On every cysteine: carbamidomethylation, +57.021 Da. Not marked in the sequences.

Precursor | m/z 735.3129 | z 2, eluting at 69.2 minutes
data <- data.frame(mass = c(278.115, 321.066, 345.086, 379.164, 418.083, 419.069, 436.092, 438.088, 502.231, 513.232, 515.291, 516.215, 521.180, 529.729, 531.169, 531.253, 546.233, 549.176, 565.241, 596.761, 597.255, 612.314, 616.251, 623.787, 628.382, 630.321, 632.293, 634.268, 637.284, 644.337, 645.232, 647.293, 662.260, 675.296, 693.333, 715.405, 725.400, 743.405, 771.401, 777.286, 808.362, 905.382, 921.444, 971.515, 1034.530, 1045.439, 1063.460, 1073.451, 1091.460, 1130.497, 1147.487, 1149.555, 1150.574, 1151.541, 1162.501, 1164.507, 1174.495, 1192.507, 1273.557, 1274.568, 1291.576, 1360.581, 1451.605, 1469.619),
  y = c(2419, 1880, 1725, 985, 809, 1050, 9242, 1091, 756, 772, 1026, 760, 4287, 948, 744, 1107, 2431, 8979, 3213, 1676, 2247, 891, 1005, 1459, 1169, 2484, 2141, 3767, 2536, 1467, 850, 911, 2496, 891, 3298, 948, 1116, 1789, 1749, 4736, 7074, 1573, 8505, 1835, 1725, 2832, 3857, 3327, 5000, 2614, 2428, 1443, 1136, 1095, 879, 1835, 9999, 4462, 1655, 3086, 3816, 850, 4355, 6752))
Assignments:
m/z 278.115: y2
m/z 379.164: y3
m/z 565.241: y4
m/z 693.333: y5
m/z 808.362: y6
m/z 921.444: y7
m/z 1034.530: y8
m/z 1149.555: y9
m/z 321.066: b2
m/z 436.092: b3
m/z 549.176: b4
m/z 662.260: b5
m/z 777.286: b6
m/z 905.382: b7
m/z 1091.460: b8
m/z 546.233: b8²⁺
m/z 1192.507: b9
m/z 596.761: b9²⁺
m/z 1291.576: b10
m/z 418.083: b3-H2O
m/z 531.169: b4-H2O
m/z 1073.451: b8-H2O
m/z 1174.495: b9-H2O
m/z 1273.557: b10-H2O
m/z 637.284: b10-H2O²⁺
m/z 521.180: a4
m/z 634.268: a5
m/z 1063.460: a8
m/z 1164.507: a9
m/z 1469.619: parent
m/z 502.231: int CDLL
m/z 515.291: int KWTV
m/z 531.253: int DKWT
Candidates:
1) CCDLLDKWTVC (very high, 99%)
PTMs: only the fixed ones
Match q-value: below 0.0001
Source protein: Complement factor H-like (LOC116046164, A0A8C9X943)
Residues: 395-405

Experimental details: The peptides result from digestion with trypsin. The measurements were made on timsTOF Pro.